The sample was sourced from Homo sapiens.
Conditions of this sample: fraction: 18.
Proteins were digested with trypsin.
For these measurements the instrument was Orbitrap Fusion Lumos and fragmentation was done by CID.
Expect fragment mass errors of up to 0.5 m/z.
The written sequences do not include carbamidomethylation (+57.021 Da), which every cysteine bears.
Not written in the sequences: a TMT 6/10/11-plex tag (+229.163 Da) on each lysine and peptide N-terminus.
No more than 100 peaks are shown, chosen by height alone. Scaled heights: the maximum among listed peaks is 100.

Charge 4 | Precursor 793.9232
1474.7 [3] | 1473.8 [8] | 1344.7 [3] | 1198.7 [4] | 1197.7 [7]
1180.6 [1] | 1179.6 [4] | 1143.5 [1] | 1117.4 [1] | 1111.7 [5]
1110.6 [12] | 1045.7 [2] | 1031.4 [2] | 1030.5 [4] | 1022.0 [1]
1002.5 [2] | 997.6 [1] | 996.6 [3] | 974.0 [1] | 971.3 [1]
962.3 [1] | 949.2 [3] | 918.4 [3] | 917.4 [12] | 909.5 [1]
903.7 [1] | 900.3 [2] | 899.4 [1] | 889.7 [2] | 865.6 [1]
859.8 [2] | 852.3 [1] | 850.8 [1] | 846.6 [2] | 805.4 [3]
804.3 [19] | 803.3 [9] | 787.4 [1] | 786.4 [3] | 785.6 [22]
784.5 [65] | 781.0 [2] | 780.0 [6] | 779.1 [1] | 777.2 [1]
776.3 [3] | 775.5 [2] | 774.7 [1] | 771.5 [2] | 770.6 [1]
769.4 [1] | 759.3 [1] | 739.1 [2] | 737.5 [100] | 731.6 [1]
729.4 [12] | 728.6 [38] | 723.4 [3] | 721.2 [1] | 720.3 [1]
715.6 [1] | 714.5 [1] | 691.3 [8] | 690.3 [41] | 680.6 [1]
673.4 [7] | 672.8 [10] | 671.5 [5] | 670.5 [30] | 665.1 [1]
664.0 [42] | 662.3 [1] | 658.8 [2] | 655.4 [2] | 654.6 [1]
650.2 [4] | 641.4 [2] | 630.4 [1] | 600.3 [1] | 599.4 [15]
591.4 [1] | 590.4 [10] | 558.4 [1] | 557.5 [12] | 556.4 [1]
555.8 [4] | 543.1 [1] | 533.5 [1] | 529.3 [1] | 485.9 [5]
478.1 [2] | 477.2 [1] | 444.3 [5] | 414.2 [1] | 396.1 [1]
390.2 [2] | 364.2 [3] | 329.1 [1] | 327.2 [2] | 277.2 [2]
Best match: SVQIQNALGSDIIMQLDDVVSSTVTGPR [probable, 90%]
Molecular formula: C132[13C]4H231N36[15N]O47S | Calculated mass: 3171.6648 Da | Mass error: -0.4 ppm | Species: Homo sapiens | Residues whose order the peaks leave open: S1-I12, L16-V20, S21-R28
Assigned peaks:
* 673.4 = y13++
* 728.6 = b12++ or y14-H2O++
* 737.5 = y14++
* 803.3 = y15++
* 804.3 = y8
* 805.4 = y8 iso1
* 859.8 = y16++
* 1473.8 = y14
* 1474.7 = y14 iso1